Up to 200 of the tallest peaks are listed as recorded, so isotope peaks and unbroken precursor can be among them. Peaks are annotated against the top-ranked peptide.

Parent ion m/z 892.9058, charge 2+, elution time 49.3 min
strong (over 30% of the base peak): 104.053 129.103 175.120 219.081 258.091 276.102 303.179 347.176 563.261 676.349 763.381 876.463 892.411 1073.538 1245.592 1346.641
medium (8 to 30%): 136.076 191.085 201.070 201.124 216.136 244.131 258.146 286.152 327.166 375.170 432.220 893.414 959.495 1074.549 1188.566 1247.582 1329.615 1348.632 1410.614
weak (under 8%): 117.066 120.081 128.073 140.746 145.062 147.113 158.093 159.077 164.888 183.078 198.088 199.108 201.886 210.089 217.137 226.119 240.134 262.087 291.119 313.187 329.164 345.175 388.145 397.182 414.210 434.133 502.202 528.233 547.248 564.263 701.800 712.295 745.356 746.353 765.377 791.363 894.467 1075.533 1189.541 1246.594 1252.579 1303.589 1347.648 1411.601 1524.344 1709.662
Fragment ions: y1 +R = 175.120, y2 +Q = 303.179, y3 +E = 432.220, y4 +M = 563.261, y5 +L = 676.349, y6 +S = 763.381, y7 +L = 876.463, y10 +DNM(ox) = 1252.579, b2 +MS = 219.081, b3 +G = 276.102, b4 +V = 375.170, y1-17 = 158.093, y2-17 = 286.152, y3-18 = 414.210, y8-64 = 959.495, y9-64 = 1073.538, y10-64 = 1188.566, y11-64 = 1245.592, y12-64 = 1346.641, b2-18 = 201.070, b3-18 = 258.091, a2 = 191.085, a4 = 347.176, int SG-28 = 117.066, int SG = 145.062, int TG = 159.077, int VT = 201.124, int SGV-18 = 226.119, int GVT-18 = 240.134, int SGV = 244.131, int GVT = 258.146, int NM(ox) = 262.087, int SGVT = 345.175, int TGDN = 388.145, int GDNM(ox) = 434.133, immonium M = 104.053, y4 iso1 = 564.263, y9-64 iso1 = 1074.549, y11-64 iso1 = 1246.594, y12-64 iso1 = 1347.648
Hits:
1) MSGVTGDNM(ox)LSLMEQR - high
PTMs: oxidation on M9; Theoretical neutral mass: 1783.7903 Da; Protein match: Small ribosomal subunit protein uS4 (rpsD, A0AA87NLE2); Measured neutral mass: 1783.797 Da

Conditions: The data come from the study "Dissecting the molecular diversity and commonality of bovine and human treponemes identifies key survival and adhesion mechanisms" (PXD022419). Conditions of this sample: organism: Treponema sp. T19; material: cell pellet. The proteins underwent trypsin digestion. Instrument | Q Exactive.